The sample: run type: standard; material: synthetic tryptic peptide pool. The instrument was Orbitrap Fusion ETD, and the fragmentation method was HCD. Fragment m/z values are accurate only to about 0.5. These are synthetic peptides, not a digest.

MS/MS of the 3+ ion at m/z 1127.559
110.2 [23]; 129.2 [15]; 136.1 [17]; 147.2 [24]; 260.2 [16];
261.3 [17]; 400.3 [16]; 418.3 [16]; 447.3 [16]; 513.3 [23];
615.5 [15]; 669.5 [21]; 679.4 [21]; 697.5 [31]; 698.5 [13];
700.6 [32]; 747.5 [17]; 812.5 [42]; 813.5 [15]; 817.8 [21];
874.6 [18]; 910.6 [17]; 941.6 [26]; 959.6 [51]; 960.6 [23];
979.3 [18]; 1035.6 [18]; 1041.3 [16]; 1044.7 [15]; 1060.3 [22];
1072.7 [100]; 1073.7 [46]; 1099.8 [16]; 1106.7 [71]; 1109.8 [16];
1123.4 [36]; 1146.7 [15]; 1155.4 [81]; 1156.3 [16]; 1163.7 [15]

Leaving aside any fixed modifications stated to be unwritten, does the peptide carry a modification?
Yes, as follows: oxidation on M26.

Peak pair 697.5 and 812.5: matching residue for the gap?
The match is aspartate (D): gap 115.0, residue mass 115.0.

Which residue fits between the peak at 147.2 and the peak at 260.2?
Observed difference: 113.0. Matching residue: leucine or isoleucine (L/I). Residue mass: 113.1.

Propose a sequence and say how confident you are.
FLGELHDFIPGTSGYLAYHVQNEINM[Oxidation]SAIK (99%)

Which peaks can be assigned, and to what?
110.2	Imm-H
129.2	y1-H2O
136.1	Imm-Y
147.2	y1
260.2	y2
261.3	b2
400.3	y4-H2O
418.3	y4
447.3	b4
669.5	a6
679.4	y6
697.5	b6
698.5	b6 iso1
700.6	y12²⁺
812.5	b7
813.5	b7 iso1
817.8	y14²⁺ or b15²⁺
941.6	b8-H2O or y25³⁺
959.6	b8
960.6	b8 iso1
979.3	y26³⁺
1035.6	y9
1041.3	b28³⁺ or y28³⁺
1044.7	a9
1060.3	b19²⁺
1072.7	b9
1073.7	b9 iso1
1106.7	y20²⁺
1109.8	b20²⁺
1155.4	y21²⁺
1163.7	y10

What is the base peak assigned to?
m/z 1072.7 is b9: the first 9 residues (FLGELHDFI), charge 1+.

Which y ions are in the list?
y1, y2, y4, y6, y9, y10, y12, y20, y21 and y26.

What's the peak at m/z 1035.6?
m/z 1035.6 is due to y9, that is, the last 9 residues (NEINMSAIK), charge 1+.